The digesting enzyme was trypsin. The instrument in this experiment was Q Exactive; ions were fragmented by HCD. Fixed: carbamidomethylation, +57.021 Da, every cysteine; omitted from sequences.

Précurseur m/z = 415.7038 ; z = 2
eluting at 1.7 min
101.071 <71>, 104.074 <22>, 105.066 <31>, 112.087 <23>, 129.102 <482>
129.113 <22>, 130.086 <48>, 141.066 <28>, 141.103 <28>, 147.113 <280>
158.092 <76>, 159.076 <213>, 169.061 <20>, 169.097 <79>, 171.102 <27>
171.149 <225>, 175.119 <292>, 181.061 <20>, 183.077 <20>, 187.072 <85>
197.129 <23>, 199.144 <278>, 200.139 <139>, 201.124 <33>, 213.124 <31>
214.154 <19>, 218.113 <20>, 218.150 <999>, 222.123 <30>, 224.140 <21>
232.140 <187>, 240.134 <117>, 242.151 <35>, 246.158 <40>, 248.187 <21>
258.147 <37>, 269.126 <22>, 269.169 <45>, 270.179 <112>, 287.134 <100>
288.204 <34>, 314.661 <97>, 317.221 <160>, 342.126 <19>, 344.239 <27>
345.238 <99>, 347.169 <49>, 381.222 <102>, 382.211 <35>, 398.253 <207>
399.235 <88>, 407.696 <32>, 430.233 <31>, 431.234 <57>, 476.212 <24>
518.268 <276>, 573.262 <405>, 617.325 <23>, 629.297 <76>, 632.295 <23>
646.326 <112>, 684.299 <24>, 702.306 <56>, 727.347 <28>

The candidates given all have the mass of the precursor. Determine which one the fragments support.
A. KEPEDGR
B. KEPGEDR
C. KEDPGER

Chosen: A (KEPEDGR). The counts of b and y ions that match are 8 for A, 6 for B and 5 for C.

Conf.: 0.99
Peaks accounted for: Imm-R-NH3 = 112.087, Imm-R = 129.113, y1-NH3 = 158.092, y1 = 175.119, y2 = 232.140, b2-H2O = 240.134, b2 = 258.147, y5++ = 287.134, y3 = 347.169, y4 = 476.212, y5 = 573.262, y6-H2O = 684.299, y6 = 702.306